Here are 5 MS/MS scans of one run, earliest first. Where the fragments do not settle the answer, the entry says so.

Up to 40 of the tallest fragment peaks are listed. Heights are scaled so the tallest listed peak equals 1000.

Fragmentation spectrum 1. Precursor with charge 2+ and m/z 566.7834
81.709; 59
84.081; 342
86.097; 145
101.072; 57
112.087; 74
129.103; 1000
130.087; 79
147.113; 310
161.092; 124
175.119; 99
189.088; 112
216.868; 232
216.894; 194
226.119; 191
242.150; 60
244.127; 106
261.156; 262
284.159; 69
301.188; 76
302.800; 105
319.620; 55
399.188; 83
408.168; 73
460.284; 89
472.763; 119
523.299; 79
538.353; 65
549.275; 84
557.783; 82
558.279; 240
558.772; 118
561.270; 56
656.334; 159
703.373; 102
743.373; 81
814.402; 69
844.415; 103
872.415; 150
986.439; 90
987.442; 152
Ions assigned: none made
Suggested sequence: not identified
Precursor neutral mass: 1131.552 Da

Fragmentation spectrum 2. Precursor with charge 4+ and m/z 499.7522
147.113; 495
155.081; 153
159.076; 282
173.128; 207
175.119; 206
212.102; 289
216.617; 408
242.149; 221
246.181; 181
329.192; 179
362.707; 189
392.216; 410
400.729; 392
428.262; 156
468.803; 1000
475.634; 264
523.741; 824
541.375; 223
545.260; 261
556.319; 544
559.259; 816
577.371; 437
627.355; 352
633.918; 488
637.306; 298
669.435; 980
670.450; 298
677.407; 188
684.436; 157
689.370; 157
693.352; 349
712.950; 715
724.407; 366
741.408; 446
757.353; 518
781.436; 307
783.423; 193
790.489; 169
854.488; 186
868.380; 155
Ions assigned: none made
Suggested sequence: none found
Precursor neutral mass: 1994.980 Da

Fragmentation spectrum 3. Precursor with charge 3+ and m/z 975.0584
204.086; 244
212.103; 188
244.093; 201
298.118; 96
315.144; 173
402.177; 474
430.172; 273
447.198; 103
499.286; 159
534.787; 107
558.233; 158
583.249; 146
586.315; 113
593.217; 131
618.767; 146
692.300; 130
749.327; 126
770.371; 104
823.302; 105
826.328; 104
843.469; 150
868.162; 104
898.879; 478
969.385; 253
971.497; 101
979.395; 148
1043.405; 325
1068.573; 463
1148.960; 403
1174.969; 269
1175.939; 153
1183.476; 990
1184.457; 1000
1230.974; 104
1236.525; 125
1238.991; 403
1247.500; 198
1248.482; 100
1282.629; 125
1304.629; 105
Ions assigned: none made
Suggested sequence: unknown
Precursor neutral mass: 2922.153 Da

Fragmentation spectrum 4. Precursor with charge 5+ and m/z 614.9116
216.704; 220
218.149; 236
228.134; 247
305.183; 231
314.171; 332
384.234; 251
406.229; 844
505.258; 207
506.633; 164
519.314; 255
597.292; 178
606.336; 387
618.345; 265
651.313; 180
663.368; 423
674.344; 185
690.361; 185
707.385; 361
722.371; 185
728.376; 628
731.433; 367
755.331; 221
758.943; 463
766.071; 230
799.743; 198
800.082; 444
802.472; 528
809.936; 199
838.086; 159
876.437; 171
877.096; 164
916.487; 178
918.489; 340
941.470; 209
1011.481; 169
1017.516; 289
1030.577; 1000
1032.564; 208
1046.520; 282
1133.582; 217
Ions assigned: none made
Suggested sequence: no peptide assigned
Precursor neutral mass: 3069.522 Da
Some peaks fit a peptide that may have been co-isolated: VVDLALLTEQK/2 at m/z 614.86, with b3 at 314.171, y5 at 618.345, y6 at 731.433, y7 at 802.472, y9 at 1030.577

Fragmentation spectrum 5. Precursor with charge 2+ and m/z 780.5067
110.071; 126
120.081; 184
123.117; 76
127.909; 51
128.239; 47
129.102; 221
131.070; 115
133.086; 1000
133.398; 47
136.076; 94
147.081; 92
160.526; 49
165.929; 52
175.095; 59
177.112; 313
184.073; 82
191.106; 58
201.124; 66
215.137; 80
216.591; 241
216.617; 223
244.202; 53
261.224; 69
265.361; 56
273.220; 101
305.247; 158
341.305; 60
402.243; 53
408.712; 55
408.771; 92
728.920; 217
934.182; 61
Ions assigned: none made
Suggested sequence: no reliable match
Precursor neutral mass: 1558.999 Da

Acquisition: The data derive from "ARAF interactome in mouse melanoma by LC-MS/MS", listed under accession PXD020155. The sample was taken from Mus musculus. NP40 lysis; anti-ARAF immunoprecipitation with protein-A magnetic beads; on-bead trypsin/LysC digestion; C18 StageTip desalting; nanoLC on a 50 cm C18 column; Q Exactive HF-X, data-dependent top-20 HCD, label-free. Recorded for this sample: strain: NRAS-mutated mouse melanoma cells; material: cultured melanoma cells; medium: HAM F-12 with 10% fetal bovine serum; extract: anti-ARAF immunoprecipitation, on-bead tryptic digest. Proteins were cut into peptides with trypsin. Which instrument and fragmentation? Q Exactive HF-X and HCD.